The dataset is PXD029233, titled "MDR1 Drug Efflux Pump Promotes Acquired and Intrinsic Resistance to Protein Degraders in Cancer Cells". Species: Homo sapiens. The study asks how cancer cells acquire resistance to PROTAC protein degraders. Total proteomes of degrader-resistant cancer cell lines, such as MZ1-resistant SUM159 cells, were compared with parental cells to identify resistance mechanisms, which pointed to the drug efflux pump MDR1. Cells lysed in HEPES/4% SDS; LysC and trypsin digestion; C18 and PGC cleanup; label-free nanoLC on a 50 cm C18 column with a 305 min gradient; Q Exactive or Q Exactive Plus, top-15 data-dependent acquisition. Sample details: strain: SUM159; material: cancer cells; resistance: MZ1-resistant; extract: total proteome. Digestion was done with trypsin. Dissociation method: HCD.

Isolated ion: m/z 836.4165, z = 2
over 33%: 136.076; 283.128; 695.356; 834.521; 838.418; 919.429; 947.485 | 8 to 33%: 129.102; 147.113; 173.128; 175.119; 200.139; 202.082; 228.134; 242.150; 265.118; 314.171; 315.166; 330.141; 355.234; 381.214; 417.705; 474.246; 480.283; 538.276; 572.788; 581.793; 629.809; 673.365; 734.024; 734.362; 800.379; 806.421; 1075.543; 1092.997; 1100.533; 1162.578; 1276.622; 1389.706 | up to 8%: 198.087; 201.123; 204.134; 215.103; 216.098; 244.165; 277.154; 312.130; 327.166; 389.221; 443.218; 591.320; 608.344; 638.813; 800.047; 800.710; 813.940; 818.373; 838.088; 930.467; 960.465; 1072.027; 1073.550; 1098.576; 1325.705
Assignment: KLM(+15.99)TTNEIQSNIYT (prob. 0.99)
Theoretical neutral mass: 1670.8185 Da
Error: -0.1 ppm
Intensity explained: 47%
Backbone bonds with an ion: 8 of 13
Protein: Proteasome assembly chaperone 1 (PSMG1, O95456)
Identified fragments: 283.128 y(2), 389.221 b(3), 591.320 b(5), 417.705 b(7)^2+, 947.485 b(8), 474.246 b(8)^2+, 1075.543 b(9), 538.276 b(9)^2+, 1162.578 b(10), 581.793 b(10)^2+, 1276.622 b(11), 638.813 b(11)^2+, 1389.706 b(12), 695.356 b(12)^2+, 265.118 y(2)-H2O, 930.467 b(8)-NH3, 1098.576 b(10)-CH4SO, 572.788 b(10)-H2O^2+, 629.809 b(11)-H2O^2+, 1325.705 b(12)-CH4SO, 198.087 internal-TN-H2O, 200.139 internal-NI-CO, 202.082 internal-SN, 216.098 internal-TN, 228.134 internal-NI, 242.150 internal-IQ, 277.154 internal-IY, 312.130 internal-QSN-H2O, 315.166 internal-SNI, 330.141 internal-QSN, 136.076 imm Y